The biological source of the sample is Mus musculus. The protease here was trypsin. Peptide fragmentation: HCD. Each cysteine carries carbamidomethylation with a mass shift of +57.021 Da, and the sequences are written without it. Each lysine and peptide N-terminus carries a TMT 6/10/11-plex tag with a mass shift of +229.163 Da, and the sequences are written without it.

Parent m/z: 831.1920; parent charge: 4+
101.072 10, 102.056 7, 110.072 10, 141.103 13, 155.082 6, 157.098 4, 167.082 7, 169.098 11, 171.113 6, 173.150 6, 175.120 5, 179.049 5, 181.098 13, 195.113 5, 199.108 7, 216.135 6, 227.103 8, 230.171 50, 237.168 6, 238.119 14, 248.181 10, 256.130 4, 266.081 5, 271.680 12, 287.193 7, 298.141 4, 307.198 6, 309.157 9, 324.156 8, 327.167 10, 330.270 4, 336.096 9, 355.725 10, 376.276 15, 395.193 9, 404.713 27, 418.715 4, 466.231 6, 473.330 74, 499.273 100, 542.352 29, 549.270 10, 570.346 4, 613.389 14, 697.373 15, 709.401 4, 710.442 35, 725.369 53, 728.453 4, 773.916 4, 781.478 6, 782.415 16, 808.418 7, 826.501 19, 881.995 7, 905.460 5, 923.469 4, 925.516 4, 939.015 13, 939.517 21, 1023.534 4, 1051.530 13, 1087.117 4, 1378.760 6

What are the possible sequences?
GPDPEPTQPGTVKNPPEAATAPAS[Phospho]PK (99%)

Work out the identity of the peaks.
immonium Q 101.072, immonium E 102.056, internal-AP-CO 141.103, internal-PG 155.082, internal-AP 169.098, internal-PT-CO 171.113, internal-PT-H2O 181.098, internal-PP 195.113, internal-PT 199.108, internal-PE 227.103, whole tag 230.171, y2++ 237.168, internal-PGT-H2O 238.119, internal-PGT 256.130, y3-H3PO4++ 271.680, b1+ 287.193, internal-PEA 298.141, y4-H3PO4++ 307.198, internal-NPP 309.157, internal-PEP 324.156, internal-PTQ 327.167, internal-PAS[Phospho] 336.096, y5-H3PO4++ 355.725, y1+ 376.276, internal-PPEA 395.193, y5++ 404.713, internal-PPEAA 466.231, y2+ 473.330, b3+ 499.273, y3-H3PO4+ 542.352, y4-H3PO4+ 613.389, a5+ 697.373, y5-H3PO4+ 710.442, b5+ 725.369, y6-H3PO4+ 781.478, y5+ 808.418, internal-PGTVKN 826.501, b13++ 881.995, b7-H2O+ 905.460, b7+ 923.469, b14++ 939.015, b14++ iso1 939.517, a8+ 1023.534, b8+ 1051.530, y18-H3PO4++ 1087.117

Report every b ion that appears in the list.
b1, b3, b5, b7, b8, b13 and b14.

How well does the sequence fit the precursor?
Using the theoretical m/z of 831.1888, one obtains an error of +3.8 ppm.